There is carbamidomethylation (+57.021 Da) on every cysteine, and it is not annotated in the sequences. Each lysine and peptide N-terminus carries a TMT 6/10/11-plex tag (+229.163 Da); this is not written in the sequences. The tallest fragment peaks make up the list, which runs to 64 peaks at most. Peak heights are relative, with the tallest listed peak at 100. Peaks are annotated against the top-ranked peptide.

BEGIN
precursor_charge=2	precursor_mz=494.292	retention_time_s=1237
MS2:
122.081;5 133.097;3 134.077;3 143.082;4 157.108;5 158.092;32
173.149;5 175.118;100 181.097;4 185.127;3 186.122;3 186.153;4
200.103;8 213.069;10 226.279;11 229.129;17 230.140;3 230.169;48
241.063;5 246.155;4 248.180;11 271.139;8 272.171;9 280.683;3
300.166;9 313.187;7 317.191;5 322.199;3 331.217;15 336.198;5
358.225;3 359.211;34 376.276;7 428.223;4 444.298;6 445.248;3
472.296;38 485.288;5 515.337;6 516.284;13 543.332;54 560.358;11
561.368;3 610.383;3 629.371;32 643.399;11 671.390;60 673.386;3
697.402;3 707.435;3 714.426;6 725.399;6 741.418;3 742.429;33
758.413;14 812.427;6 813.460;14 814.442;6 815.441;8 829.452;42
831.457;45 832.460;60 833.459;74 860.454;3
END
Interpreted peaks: [(175.118, "y1 +R"), (246.155, "y2 +A"), (317.191, "y3 +A"), (445.248, "y4 +Q"), (516.284, "y5 +A"), (629.371, "y6 +L"), (359.211, "b1 +E"), (472.296, "b2 +L"), (543.332, "b3 +A"), (671.390, "b4 +Q"), (742.429, "b5 +A"), (813.460, "b6 +A"), (157.108, "y1-H2O"), (158.092, "y1-NH3"), (229.129, "y2-NH3"), (300.166, "y3-NH3"), (428.223, "y4-NH3"), (725.399, "b5-NH3"), (331.217, "a1"), (444.298, "a2"), (515.337, "a3"), (643.399, "a4"), (485.288, "prec-H2O^2+"), (143.082, "int AA"), (185.127, "int LA"), (200.103, "int AQ"), (271.139, "int AQA"), (313.187, "int LAQ"), (230.169, "whole tag")]
Leading candidate: ELAQAAR, high
Calculated monoisotopic mass: 986.5712 Da | Matched intensity: 60% | Cleavages seen: 6 of 6 | Species: Homo sapiens

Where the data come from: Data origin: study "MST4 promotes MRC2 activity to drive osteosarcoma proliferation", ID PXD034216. Species: Homo sapiens. Protease: trypsin. Spectra were recorded on Orbitrap Fusion using HCD fragmentation.